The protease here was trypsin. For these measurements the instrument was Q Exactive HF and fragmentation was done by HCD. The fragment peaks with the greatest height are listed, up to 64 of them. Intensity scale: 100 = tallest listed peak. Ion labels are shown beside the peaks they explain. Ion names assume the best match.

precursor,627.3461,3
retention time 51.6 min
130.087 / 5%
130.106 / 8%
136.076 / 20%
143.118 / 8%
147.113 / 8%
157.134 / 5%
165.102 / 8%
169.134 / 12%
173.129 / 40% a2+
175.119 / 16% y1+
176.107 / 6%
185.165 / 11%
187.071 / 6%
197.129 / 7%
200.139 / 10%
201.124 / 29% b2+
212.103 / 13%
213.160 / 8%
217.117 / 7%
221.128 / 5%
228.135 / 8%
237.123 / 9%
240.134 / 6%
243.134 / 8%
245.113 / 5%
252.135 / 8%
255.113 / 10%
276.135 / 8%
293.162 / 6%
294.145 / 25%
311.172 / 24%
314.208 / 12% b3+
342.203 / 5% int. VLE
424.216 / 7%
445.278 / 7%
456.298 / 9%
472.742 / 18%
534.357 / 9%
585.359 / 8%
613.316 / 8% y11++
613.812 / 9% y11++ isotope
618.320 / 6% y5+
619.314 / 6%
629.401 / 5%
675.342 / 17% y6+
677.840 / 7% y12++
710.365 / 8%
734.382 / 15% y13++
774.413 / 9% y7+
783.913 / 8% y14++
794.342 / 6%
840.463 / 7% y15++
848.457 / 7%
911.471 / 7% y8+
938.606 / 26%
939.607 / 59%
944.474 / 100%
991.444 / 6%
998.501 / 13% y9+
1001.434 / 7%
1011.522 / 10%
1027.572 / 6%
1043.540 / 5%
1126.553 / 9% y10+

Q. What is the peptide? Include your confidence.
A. SILVLEVQSHVGENTVR
Confidence: secure, 99%

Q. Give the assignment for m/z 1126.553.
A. Ion y10+ is the peak at m/z 1126.553: the last 10 residues (QSHVGENTVR), charge 1+.

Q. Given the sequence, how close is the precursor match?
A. The expected m/z is 627.3461, making the error +0.1 ppm.

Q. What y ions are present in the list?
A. y1, y5, y6, y7, y8, y9, y10, y11, y12, y13, y14 and y15.

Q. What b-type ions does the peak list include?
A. b2 and b3.